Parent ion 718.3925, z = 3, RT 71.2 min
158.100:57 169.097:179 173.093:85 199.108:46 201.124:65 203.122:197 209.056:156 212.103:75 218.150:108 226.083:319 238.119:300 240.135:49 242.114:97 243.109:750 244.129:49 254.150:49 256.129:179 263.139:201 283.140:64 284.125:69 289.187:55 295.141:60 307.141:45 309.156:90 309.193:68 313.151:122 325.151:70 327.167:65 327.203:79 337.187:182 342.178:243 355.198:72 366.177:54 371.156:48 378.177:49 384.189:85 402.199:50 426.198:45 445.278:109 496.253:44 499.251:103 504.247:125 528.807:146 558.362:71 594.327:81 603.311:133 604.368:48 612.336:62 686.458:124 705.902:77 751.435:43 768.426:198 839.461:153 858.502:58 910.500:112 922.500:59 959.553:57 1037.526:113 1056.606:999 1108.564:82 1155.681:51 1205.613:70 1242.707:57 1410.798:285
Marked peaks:
internal-AP	169.097
internal-TA	173.093
internal-PT	199.108
y2-NH3+	201.124
y2+	218.150
b2-NH3+	226.083
internal-SAP-H2O	238.119
internal-APA	240.135
b2+	243.109
internal-DK	244.129
internal-SAP	256.129
y3+	289.187
b3-NH3+	325.151
internal-ASAP	327.167
b3+	342.178
internal-PASV	355.198
internal-PTGD	371.156
internal-TGDK	402.199
b4-NH3+	426.198
y5+	445.278
b5-H2O+	496.253
internal-PTGDK	499.251
y11++	528.807
y6+	558.362
internal-PTGDKI	612.336
y7+	686.458
y15++	705.902
y9+	858.502
y10+	959.553
y11+	1056.606
y12+	1155.681
y13+	1242.707
y15+	1410.798
Possible peptides:
* NQVTAASAPASVPTGDKIGVAAK (prob. 99%)
Elemental formula: C92H157N27O32 | Theoretical neutral mass: 2152.1488 Da | Explained intensity: 62% | Bond coverage: 13 of 22 | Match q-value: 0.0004 | Neutral mass: 2152.156 Da | Residues the ladder does not order: N1-Q2, T4-A8, P9-A10, G15-D16, G19-V20, A22-K23

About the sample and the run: Sample conditions: organism: Montipora capitata; material: coral tissue and skeletal matrix. The peptides result from digestion with trypsin. Which instrument and fragmentation? Q Exactive and HCD.